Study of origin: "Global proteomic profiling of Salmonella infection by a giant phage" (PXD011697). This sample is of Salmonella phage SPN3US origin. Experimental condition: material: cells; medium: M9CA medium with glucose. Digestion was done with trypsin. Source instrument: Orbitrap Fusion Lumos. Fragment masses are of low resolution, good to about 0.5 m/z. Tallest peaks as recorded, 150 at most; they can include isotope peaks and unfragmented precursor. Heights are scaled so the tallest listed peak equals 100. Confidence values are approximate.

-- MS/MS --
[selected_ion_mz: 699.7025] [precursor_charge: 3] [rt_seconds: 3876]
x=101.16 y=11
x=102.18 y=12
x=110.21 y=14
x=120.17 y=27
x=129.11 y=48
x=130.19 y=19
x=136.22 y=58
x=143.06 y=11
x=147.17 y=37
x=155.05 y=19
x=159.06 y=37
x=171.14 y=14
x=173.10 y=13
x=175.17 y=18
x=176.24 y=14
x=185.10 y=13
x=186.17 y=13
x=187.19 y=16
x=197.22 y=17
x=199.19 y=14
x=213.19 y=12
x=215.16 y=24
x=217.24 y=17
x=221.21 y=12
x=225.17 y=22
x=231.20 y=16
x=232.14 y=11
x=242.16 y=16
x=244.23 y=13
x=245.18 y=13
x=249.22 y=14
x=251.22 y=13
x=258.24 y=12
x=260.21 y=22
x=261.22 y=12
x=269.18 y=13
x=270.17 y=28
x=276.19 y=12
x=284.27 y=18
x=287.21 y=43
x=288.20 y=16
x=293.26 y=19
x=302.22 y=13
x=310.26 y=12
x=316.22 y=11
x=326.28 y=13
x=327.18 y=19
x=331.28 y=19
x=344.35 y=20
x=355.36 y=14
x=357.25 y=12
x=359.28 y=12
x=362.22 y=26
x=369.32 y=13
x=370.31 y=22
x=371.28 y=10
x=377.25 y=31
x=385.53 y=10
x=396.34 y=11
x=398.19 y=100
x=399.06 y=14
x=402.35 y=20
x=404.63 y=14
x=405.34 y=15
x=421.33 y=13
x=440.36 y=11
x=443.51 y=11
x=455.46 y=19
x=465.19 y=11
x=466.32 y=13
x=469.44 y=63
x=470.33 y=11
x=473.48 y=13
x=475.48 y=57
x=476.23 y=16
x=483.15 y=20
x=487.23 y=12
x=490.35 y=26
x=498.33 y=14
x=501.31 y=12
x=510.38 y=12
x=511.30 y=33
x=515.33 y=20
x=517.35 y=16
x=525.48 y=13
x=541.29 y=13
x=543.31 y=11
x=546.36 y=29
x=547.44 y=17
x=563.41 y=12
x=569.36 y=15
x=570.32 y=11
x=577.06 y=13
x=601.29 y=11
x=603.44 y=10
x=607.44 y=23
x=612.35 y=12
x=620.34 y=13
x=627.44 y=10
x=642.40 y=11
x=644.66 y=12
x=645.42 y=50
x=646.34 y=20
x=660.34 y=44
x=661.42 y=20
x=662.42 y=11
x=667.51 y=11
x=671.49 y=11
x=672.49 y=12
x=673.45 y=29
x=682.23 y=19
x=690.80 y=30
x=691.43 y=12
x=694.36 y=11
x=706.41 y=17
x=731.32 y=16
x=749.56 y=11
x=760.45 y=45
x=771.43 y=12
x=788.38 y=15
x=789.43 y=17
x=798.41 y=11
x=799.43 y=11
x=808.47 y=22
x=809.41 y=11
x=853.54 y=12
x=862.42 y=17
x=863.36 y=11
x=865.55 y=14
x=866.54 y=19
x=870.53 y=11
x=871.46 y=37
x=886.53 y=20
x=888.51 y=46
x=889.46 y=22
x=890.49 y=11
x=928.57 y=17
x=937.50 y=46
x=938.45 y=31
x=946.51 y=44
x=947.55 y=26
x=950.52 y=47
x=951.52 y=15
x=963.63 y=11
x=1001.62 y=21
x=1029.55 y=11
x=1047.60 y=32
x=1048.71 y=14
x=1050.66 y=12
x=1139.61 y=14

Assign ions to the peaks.
H immonium = 110.21, y1-18 = 129.11, Y immonium = 136.22, y1 = 147.17, b2 = 225.17, y2-18 = 258.24, y2 = 276.19, y3-18 = 359.28, b3 = 362.22, y3 = 377.25, b8(2+) = 469.44, y4 = 490.35, b5 = 546.36, y5 = 603.44, y6-18 = 642.40, b6 or y12(2+) = 645.42, y6 = 660.34, y6 isotope = 661.42, y7-17 = 771.43, b7 = 808.47, b7 isotope = 809.41, b8 = 937.50, b8 isotope = 938.45, y9 = 946.51, y9 isotope = 947.55, y10 = 1047.60, y10 isotope = 1048.71, b9 = 1050.66

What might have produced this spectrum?
* SHHIAVYEITGTQGLLTEK, probability 0.99

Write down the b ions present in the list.
b2, b3, b5, b7, b8 and b9.

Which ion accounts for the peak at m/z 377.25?
Identity of m/z 377.25: y3 - the last 3 residues (TEK), charge 1+.

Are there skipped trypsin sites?
Missed sites: 0.

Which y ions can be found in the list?
y1, y2, y3, y4, y5, y6, y9 and y10.